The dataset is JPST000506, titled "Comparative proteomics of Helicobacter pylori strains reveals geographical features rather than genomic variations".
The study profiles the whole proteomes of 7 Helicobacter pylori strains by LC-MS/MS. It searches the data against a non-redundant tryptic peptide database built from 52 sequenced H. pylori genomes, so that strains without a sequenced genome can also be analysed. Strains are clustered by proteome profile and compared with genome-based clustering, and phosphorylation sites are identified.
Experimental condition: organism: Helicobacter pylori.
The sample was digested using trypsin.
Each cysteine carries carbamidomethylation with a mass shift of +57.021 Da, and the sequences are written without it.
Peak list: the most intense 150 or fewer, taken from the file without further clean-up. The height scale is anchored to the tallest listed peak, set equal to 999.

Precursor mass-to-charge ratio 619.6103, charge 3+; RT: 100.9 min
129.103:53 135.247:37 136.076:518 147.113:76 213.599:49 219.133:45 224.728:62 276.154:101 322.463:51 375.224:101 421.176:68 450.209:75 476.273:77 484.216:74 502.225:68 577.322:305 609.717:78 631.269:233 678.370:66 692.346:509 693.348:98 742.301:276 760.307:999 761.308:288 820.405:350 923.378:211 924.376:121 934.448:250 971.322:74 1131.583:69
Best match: ERESEEYNQDTTVEK
Chance of being right: 0.99
Modified residues: none | Calculated monoisotopic mass: 1855.8072 Da | Mass error: +1.0 ppm | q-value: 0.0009 | Precursor neutral mass: 1855.809 Da | Residues the ladder does not order: E1-S4
Annotation: 147.11 y1, 276.15 y2, 375.22 y3, 476.27 y4, 577.32 y5, 692.35 y6, 820.41 y7, 934.45 y8, 502.23 b4, 631.27 b5, 760.31 b6, 923.38 b7, 129.10 y1-H2O, 484.22 b4-H2O, 742.30 b6-H2O, 136.08 imm Y, 693.35 y6 isotope, 761.31 b6 isotope, 924.38 b7 isotope